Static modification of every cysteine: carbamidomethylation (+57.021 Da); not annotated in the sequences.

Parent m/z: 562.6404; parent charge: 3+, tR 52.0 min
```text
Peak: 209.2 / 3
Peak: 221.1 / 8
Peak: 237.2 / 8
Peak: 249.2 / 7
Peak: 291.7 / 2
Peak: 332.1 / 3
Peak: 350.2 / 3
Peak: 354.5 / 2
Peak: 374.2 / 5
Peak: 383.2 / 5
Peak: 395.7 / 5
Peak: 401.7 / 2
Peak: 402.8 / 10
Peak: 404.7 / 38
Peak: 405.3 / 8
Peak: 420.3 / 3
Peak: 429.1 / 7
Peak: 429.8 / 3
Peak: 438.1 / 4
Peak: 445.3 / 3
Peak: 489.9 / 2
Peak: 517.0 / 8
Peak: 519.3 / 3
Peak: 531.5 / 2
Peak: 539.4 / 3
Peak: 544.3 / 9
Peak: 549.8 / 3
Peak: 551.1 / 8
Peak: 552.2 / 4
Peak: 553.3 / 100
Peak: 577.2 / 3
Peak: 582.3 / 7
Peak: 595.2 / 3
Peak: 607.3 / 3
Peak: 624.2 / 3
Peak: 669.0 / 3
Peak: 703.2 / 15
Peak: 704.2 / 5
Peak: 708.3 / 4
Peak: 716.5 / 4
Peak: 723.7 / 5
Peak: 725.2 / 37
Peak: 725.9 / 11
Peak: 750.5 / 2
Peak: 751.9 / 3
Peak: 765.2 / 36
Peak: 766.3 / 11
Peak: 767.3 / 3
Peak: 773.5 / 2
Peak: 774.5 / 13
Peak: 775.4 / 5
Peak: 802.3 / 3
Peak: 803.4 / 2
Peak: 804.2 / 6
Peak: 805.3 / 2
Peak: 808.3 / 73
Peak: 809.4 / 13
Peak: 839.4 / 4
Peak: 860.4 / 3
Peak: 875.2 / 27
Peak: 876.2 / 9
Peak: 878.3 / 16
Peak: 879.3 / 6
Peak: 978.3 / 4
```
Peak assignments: 237.2 b2 | 332.1 b3-18 | 350.2 b3 | 383.2 b8^2 | 404.7 y6^2 | 445.3 y3 | 489.9 y8^2 | 517.0 y14^3 | 577.2 b6-18 | 582.3 y4 | 595.2 b6 | 669.0 y12^2 | 708.3 b7 | 725.2 y13^2 | 765.2 b8 | 766.3 b8 iso1 | 808.3 y6 | 809.4 y6 iso1 | 878.3 b9 | 879.3 b9 iso1 | 978.3 y8
Best candidate: HVLSGTLGIPEHTYR[Label:13C(6)] (confidence 99%)
Elemental formula: C69[13C]6H118N22O22
Calculated mass: 1684.8992 Da
Source protein: Thy-1 membrane glycoprotein (Thy1, P01831)
Location: 62-76
Protein's organism: Mus musculus

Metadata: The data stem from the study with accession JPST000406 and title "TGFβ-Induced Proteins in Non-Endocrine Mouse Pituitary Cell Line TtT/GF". Taxon: Mus musculus. Sample details: strain: TtT/GF; material: cultured cells; silac mix: vehicle (light) and TGFβ (heavy); fraction: fraction 15. Digest: trypsin. Note that the instrument was LTQ Orbitrap. Fragment tolerance: 0.5 m/z.